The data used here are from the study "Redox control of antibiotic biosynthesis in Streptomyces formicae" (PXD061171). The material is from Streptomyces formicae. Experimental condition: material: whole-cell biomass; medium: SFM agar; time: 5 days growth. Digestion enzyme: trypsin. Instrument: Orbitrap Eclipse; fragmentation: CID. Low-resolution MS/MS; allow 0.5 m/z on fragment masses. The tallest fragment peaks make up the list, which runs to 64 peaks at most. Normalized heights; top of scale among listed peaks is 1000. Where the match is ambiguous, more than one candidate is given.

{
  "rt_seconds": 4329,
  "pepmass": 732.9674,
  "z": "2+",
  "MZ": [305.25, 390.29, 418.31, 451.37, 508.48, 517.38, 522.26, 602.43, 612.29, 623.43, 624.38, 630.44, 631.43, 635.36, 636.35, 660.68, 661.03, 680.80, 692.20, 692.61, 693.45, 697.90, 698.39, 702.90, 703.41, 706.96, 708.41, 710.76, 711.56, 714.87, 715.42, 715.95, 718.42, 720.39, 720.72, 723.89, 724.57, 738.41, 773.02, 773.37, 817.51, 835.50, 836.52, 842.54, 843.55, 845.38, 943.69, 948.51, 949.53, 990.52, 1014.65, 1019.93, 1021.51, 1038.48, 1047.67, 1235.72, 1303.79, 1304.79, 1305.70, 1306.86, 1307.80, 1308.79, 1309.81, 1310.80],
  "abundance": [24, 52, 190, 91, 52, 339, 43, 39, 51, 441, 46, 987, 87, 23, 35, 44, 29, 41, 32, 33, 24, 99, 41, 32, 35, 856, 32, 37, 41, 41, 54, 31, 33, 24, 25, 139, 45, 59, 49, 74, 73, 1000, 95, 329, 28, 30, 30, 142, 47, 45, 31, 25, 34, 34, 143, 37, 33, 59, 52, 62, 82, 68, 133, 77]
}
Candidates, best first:
1) (tmtpro)-LVIPDTAK(tmtpro) | 99%
Formula: C55[13C]14H119N11[15N]4O18 | Error: -0.4 ppm | Matched intensity: 62% | Bond coverage: 7 of 7 | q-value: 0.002 | Source protein: Co-chaperonin GroES (groES, A0A291QE72) | Protein positions: 32-39 | Species: Streptomyces formicae | Measured neutral mass: 1463.920 Da | Cleavage: one end was not made by the enzyme | Order not shown by the fragments: none
Interpreted peaks: 451.37 (y1); 522.26 (y2); 623.43 (y3); 738.41 (y4); 835.50 (y5); 948.51 (y6); 1047.67 (y7); 418.31 (b1); 517.38 (b2); 630.44 (b3); 842.54 (b5); 943.69 (b6); 1014.65 (b7); 720.39 (y4-H2O); 817.51 (y5-H2O); 390.29 (a1); 602.43 (a3); 723.89 (p-H2O++); 624.38 (y3 M+1); 631.43 (b3 M+1); 836.52 (y5 M+1); 843.55 (b5 M+1); 949.53 (y6 M+1)